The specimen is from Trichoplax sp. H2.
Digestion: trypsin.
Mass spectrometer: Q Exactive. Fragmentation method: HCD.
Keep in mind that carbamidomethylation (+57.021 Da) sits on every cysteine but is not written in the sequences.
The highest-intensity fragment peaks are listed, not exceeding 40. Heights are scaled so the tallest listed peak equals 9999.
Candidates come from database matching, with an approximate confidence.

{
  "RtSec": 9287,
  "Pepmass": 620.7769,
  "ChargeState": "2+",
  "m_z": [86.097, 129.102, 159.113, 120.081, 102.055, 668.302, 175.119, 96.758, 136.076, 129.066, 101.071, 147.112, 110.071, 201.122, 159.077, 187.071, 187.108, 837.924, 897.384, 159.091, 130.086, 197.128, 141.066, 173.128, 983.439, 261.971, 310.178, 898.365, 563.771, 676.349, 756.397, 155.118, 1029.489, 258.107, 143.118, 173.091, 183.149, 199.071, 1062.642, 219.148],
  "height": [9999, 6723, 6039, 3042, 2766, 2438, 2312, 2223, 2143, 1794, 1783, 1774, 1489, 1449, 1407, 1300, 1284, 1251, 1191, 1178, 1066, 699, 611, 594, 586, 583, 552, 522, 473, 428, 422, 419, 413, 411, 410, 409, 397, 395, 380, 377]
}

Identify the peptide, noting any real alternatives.
AGESDIGDWYK (confident)

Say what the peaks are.
m/z 86.097: L/I immonium
m/z 101.071: a2
m/z 102.055: E immonium
m/z 129.066: b2
m/z 129.102: y1-H2O
m/z 130.086: y1-NH3
m/z 136.076: Y immonium
m/z 147.112: y1
m/z 159.091: W immonium
m/z 258.107: b3
m/z 310.178: y2
m/z 668.302: y5
m/z 983.439: y8

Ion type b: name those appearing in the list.
b2 and b3.